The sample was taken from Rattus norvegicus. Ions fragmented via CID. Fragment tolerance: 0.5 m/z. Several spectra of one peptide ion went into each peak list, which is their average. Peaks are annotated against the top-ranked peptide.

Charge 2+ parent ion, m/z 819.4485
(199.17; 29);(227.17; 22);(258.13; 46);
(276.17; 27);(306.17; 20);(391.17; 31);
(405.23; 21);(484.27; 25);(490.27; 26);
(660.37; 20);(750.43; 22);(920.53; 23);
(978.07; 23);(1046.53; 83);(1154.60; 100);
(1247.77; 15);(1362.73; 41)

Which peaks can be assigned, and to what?
- y2+, 276.17
- y3+, 391.17
- y4+, 490.27
- y6+, 750.43
- y8+, 920.53
- y10+, 1154.60
- b2+, 227.17
- b4+, 484.27
- b11+, 1247.77
- b12+, 1362.73
- y2-H2O+, 258.13
- a2+, 199.17

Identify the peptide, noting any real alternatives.
ILEQPHAVLFVDEK
Assignment confidence: 0.99

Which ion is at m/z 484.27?
The peak at m/z 484.27 is assigned to b4+, which represents the first 4 residues (ILEQ), charge 1+.

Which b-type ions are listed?
b2, b4, b11 and b12.

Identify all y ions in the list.
y2, y3, y4, y6, y8 and y10.